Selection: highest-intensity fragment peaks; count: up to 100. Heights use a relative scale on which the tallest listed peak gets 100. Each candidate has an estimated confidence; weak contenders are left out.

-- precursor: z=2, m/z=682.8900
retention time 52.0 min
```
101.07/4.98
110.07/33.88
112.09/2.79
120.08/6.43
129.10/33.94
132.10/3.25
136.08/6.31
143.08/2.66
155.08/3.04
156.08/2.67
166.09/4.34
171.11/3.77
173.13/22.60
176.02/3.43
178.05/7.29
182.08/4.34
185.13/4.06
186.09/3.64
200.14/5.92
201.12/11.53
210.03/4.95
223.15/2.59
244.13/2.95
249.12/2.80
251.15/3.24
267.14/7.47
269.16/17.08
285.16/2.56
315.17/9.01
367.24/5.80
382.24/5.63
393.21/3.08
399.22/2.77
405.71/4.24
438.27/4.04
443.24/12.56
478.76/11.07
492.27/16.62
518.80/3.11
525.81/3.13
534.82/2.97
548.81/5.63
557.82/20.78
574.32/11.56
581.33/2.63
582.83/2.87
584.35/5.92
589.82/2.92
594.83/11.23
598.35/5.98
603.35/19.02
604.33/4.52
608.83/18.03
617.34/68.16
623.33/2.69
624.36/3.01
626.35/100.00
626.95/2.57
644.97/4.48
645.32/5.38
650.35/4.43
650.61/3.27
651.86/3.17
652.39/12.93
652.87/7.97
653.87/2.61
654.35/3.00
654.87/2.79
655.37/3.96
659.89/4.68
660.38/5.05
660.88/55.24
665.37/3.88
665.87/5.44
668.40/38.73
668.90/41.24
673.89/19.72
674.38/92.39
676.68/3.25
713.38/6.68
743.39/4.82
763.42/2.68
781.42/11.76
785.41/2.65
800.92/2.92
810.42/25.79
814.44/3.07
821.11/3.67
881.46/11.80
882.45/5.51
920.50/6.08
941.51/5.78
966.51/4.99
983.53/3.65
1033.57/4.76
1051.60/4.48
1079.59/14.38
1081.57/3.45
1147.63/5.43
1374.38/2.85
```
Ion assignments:
imm. H	110.07
imm. R-NH3	112.09
y1	132.10
a2	173.13
b2	201.12
y2-H2O	251.15
y2	269.16
b3	315.17
y3	382.24
b8-NH3++	405.71
b9++	492.27
y9++	525.81
b10++	548.81
y10-NH3++	574.32
y10++	582.83
b5	584.35
b11-NH3++	608.83
b11++	617.34
y6	652.39
precursor-H2O++	673.89
precursor-NH3++	674.38
b6	713.38
y7-H2O	763.42
y7	781.42
b8-NH3	810.42
y8-NH3	920.50
b9-NH3	966.51
b9	983.53
b10-NH3	1079.59
y10-NH3	1147.63
Candidate: TVNLREGGRLHL
Est. probability: 0.99
Mods: none
Formula: C58H101N21O17
Monoisotopic mass: 1363.7684 Da
Source protein: Pleckstrin homology domain-containing family B member 1 (PLEKHB1, Q9UF11)
Taxon: Homo sapiens
Precursor neutral mass: 1363.765 Da

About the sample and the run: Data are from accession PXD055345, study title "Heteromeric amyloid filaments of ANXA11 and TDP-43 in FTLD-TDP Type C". The sample material stems from Homo sapiens. Recorded for this sample: material: prefrontal cortex, sarkosyl-insoluble filament extract; clinical group: FTLD-TDP type C; extract: sarkosyl-insoluble, chymotrypsin digest; fraction: 4. Proteins were subjected to digestion with chymotrypsin. Measured on Q Exactive Plus (HCD).